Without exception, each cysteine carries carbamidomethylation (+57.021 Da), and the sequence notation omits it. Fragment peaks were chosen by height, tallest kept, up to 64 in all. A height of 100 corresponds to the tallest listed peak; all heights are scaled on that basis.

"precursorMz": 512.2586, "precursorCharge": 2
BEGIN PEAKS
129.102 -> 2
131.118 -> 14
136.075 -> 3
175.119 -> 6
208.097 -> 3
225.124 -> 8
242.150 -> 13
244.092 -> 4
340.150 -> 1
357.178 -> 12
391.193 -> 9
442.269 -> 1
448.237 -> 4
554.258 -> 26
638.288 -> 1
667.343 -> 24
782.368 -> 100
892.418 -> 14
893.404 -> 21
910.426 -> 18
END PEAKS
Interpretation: LQDIYSER - 99%
Formula: C44H70N12O16
Theoretical neutral mass: 1022.5033 Da
Bond coverage: 6 of 7
Species: Trichoplusia ni
Neutral mass: 1022.503 Da
Assigned peaks:
* 136.075 = imm Y
* 175.119 = y1
* 225.124 = b2-NH3
* 242.150 = b2
* 244.092 = QD internal
* 340.150 = b3-NH3
* 357.178 = b3
* 391.193 = y3
* 554.258 = y4
* 667.343 = y5
* 782.368 = y6
* 892.418 = y7-H2O
* 893.404 = y7-NH3
* 910.426 = y7

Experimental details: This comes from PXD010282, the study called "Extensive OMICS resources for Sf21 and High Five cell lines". Species listed for the study: Spodoptera frugiperda and Trichoplusia ni. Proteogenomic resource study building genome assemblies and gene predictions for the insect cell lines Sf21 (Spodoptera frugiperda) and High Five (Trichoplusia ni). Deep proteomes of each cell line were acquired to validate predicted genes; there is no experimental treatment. Recorded for this sample: strain: High Five; material: cells; extract: tryptic peptides, high pH reversed-phase prefractionated; method: MaxQuant Andromeda peak list, HCD FTMS. The sample was digested using trypsin. Where isotope peaks gave a fragment's charge, it was converted to its singly charged m/z.